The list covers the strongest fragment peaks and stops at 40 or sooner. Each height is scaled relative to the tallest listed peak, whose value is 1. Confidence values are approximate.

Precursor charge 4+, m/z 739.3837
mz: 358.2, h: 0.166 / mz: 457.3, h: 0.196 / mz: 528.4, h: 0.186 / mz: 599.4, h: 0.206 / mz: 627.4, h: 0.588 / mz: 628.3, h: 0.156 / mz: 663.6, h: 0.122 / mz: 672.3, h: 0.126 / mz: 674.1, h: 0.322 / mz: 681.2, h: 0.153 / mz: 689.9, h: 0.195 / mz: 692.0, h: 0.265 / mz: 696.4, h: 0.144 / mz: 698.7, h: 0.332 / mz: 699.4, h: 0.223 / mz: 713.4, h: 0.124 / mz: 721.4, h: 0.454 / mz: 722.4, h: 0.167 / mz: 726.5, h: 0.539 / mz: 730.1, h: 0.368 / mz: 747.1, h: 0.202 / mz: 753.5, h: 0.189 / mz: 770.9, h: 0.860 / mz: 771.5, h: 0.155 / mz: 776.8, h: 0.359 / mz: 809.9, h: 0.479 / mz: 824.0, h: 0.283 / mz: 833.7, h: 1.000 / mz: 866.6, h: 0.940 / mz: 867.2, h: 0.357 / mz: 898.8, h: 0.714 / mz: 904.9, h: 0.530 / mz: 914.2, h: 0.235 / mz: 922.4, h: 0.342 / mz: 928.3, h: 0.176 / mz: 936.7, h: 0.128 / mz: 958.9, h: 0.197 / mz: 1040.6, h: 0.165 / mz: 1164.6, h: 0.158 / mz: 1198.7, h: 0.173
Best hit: TAAPEDGIIVATTRPETM(+15.99)LGDTAVAVNPK (highly likely, 90%)
Modifications: oxidation on M18 | Elemental formula: C126H212N34O45S | Calculated monoisotopic mass: 2953.5067 Da | Mass error: -0.3 ppm | Cleavages seen: 9 of 28 | Order taken from the database: T1-A2, P4-I9, T12-A23, N27-K29
Peak labels: y3 = 358.2, y4 = 457.3, y5 = 528.4, y6 = 627.4, y18(2+) = 958.9, y19(3+) = 663.6, y20(3+) = 696.4, y26(3+) = 904.9, y27(3+) = 928.3, b23(2+) = 1164.6, b14-H2O(2+) = 689.9, b14(2+) or y7 = 698.7, y6+i = 628.3

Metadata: The sample: run type: fraction series; organism: Methanosaeta and Candidatus Velamenicoccus archaeovorus (enrichment culture); material: cells; medium: methanogenic medium with limonene as carbon source; extract: 10 000 S pellet (10kS cells); fraction: gel slice 01. Protease used: trypsin. Peptides were fragmented with CID and the spectra were recorded on LTQ Orbitrap Velos. Low-resolution MS/MS; allow 0.5 m/z on fragment masses.